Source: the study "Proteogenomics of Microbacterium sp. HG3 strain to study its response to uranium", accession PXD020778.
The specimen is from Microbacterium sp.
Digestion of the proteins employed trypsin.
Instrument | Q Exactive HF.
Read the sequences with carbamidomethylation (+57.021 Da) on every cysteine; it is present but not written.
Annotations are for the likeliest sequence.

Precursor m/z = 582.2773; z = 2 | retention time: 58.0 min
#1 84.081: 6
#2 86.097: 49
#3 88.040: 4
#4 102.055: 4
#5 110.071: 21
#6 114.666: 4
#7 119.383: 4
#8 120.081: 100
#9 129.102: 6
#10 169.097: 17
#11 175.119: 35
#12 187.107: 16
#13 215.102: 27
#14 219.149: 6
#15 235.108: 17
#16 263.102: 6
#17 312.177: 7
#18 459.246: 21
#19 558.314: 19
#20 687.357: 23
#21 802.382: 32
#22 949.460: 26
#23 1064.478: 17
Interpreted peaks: {"y1": 175.119, "y2": 312.177, "y3": 459.246, "y4": 558.314, "y5": 687.357, "y6": 802.382, "y7": 949.460, "y8": 1064.478, "b2": 215.102, "a2": 187.107, "internal DF-CO": 235.108, "internal DF": 263.102, "Imm-D": 88.040, "Imm-E": 102.055, "Imm-H": 110.071, "Imm-F": 120.081}
Call: VDFDEVFHR
Probability: 99%
Formula: C53H74N14O16